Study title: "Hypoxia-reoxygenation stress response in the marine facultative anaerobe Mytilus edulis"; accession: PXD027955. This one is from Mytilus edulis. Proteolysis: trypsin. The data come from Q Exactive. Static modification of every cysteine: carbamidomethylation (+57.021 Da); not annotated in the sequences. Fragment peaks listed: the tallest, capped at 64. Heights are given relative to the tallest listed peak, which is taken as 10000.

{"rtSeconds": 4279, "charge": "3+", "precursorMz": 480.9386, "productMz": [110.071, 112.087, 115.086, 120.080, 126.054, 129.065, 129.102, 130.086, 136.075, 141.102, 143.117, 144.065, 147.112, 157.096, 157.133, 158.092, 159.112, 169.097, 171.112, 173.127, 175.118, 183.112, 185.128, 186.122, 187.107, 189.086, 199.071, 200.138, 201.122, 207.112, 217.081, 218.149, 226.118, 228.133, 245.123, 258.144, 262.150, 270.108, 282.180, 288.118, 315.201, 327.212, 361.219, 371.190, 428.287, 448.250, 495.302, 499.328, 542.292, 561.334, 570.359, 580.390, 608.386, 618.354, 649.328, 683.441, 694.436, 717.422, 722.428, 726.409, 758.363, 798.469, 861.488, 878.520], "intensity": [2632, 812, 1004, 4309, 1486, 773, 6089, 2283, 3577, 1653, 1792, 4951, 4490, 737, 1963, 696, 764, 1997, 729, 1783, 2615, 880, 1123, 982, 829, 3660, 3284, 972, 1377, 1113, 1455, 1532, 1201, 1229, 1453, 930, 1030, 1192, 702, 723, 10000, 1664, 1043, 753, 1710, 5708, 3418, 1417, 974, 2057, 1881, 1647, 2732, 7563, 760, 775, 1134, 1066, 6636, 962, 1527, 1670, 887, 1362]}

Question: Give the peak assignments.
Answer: 147.112 [y1] | 218.149 [y2] | 315.201 [y3] | 428.287 [y4] | 570.359 [y6] | 683.441 [y7] | 798.469 [y8] | 217.081 [b2] | 288.118 [b3] | 758.363 [b7] | 129.102 [y1-H2O] | 130.086 [y1-NH3] | 200.138 [y2-H2O] | 201.122 [y2-NH3] | 199.071 [b2-H2O] | 270.108 [b3-H2O] | 189.086 [a2] | 282.180 [internal-ALP] | 371.190 [internal-DLAA]

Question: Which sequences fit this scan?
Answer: DTALNKDLAALPAK
Match confidence: 0.99
Not ruled out: none

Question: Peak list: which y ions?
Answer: y1, y2, y3, y4, y6, y7 and y8.

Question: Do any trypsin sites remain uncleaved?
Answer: The enzyme failed to cut after K6, giving a count of 1.

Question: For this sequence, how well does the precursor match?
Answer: theoretical_mz=480.9401; error=-3.1 ppm.